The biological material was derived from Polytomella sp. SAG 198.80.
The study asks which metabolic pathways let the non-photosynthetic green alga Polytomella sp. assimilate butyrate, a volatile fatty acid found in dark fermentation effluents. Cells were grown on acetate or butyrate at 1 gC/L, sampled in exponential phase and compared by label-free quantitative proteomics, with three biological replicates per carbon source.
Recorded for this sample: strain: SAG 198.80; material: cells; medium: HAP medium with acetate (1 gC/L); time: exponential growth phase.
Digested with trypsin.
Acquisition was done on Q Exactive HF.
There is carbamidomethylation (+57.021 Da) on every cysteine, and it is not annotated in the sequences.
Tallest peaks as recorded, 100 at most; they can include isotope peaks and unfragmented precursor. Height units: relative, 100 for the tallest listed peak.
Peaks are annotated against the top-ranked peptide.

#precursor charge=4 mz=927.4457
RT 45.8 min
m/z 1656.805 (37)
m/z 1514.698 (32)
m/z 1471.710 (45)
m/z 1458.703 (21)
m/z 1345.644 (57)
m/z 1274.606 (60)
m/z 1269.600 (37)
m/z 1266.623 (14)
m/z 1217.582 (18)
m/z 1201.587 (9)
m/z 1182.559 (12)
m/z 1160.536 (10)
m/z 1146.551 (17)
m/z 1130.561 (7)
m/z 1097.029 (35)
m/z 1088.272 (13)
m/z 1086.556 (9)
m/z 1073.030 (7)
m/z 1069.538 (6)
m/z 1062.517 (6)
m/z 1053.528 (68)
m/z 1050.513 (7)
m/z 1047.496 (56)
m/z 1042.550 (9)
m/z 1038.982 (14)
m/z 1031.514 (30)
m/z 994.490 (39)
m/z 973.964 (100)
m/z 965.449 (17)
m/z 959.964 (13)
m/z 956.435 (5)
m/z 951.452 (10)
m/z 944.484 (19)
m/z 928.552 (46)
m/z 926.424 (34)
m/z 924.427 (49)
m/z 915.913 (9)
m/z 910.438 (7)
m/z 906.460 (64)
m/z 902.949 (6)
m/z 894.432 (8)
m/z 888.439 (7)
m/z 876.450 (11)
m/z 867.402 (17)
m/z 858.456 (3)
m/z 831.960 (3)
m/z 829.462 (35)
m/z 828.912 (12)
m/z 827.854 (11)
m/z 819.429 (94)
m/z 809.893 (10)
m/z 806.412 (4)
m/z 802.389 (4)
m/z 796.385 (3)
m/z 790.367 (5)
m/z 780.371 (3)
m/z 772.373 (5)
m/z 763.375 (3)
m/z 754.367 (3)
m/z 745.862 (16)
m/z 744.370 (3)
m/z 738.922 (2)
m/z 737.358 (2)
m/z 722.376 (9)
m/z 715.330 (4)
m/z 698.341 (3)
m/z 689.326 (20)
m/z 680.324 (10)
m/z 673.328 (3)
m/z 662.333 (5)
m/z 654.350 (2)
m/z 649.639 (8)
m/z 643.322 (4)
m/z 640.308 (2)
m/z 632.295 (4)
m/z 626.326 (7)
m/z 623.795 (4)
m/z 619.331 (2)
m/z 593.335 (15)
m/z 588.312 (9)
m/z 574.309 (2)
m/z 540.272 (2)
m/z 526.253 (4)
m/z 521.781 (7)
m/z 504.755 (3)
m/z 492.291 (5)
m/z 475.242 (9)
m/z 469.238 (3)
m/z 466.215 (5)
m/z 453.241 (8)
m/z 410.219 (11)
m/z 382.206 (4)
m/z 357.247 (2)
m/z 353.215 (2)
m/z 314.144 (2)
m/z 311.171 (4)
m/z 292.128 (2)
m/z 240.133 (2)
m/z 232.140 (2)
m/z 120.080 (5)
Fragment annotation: 973.964 (b18 2+) | 819.429 (y7) | 1053.528 (y9) | 906.460 (y8) | 1047.496 (b19 2+) | 924.427 (b17 2+) | 1269.600 (y11) | 1097.029 (b20 2+) | 1514.698 (y14) | 689.326 (b13 2+) | 965.449 (b18-NH3 2+) | 867.402 (b16 2+) | 745.862 (b14 2+) | 593.335 (y5) | 1038.982 (b19-NH3 2+) | 1182.559 (y10) | 876.450 (b8) | 410.219 (y7 2+) | 809.893 (b15 2+) | 680.324 (b13-H2O 2+) | 1160.536 (b22-NH3 2+) | 915.913 (b17-NH3 2+) | 722.376 (y6) | 649.639 (b18 3+) | 888.439 (y8-H2O) | 1062.517 (b10) | 662.333 (b6) | 120.080 (imm F) | 466.215 (b4) | 492.291 (y4) | 632.295 (b12 2+) | 623.795 (b12-NH3 2+) | 802.389 (y7-NH3) | 858.456 (b8-H2O) | 763.375 (b7) | 540.272 (b15 3+) | 232.140 (y2) | 737.358 (b14-NH3 2+)
Likeliest peptide: GDHRPVTIGENSNIQDNVFVGSTSEFSPETFIGR
P(correct): 0.99
Formula: C160H244N46O56; Intensity explained: 52%; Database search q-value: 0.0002; Protein: Uncharacterized protein (PPAR00522_LOCUS17385, A0A7S0VIV4); Residues: 88-121; Precursor neutral mass: 3705.754 Da